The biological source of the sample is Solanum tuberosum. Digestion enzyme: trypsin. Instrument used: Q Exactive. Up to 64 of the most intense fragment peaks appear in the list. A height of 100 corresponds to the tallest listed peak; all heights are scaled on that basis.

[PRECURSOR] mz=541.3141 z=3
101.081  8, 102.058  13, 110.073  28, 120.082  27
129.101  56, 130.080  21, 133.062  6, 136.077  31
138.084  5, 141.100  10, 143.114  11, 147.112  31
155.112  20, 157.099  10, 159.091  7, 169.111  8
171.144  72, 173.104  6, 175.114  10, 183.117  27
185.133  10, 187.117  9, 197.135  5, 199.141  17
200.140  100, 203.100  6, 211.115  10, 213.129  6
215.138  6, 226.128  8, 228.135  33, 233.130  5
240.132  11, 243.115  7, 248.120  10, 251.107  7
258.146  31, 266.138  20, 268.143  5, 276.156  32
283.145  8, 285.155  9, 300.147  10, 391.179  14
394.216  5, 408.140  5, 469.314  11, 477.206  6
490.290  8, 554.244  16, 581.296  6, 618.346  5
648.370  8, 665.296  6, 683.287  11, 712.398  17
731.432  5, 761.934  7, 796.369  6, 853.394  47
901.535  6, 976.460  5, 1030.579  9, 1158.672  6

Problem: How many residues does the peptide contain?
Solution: The peptide has 15 residues.

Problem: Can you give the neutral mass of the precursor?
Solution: (m/z − 1.00728) × 3 = 1620.920 Da.

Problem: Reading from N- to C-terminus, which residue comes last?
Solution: Lysine (K).

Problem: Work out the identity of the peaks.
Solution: y1 = 147.112; y2 = 276.156; y4 = 490.290; y5 = 618.346; y6 = 731.432; y8 = 901.535; y9 = 1030.579; y10 = 1158.672; y11^2+ = 648.370; y13^2+ = 712.398; y14^2+ = 761.934; y1-H2O = 129.101; y2-H2O = 258.146; Imm-H = 110.073

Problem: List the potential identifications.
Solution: VVGAHKEGLLQTIEK
Match confidence: 0.99
Looks chimeric with: NLGLEYDEK (2+, m/z 540.76): b2 = 228.135; b3 = 285.155; y4 = 554.244; y5 = 683.287; y6 = 796.369; y7 = 853.394